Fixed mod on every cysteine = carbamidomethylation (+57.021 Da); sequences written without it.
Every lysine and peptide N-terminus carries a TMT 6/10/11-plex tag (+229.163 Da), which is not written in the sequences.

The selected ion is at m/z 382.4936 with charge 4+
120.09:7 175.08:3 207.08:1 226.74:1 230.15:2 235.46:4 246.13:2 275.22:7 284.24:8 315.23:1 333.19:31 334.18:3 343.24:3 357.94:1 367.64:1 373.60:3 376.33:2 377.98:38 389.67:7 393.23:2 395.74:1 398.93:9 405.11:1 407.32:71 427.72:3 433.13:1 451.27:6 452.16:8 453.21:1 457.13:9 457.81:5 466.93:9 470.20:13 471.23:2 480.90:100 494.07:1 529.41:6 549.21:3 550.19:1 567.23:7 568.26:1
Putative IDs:
* ILKFPHSAR [99%]
Precursor mass error: -3.0 ppm
Intensity explained: 82%
Bond coverage: 7 of 8
Observed mass: 1525.945 Da
Cleavage: one end was not made by the enzyme
Order not shown by the fragments: L2-K3
Fragment matches: F immonium at 120.09 | y1 at 175.08 | y2 at 246.13 | y5(2+) at 284.24 | y3 at 333.19 | b1 at 343.24 | precursor-H2O(4+) at 377.98 | b6(3+) at 398.93 | b3(2+) at 407.32 | y4-H2O at 452.16 | y4-H2O+i at 453.21 | y4 at 470.20 | y4+i at 471.23 | b4(2+) at 480.90 | b5(2+) at 529.41 | y5-H2O at 549.21 | y5-H2O+i at 550.19 | y5 at 567.23 | y5+i at 568.26

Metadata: The sample under study is from Rattus norvegicus. The sample: strain: Han Wistar (RjHan:WI); time: 12 weeks on diet; diet: CDAA and CSAA animals mixed in one TMT plex. The digestion used trypsin. Run on Orbitrap Fusion Lumos, fragmented with CID. Low-resolution MS/MS; allow 0.5 m/z on fragment masses.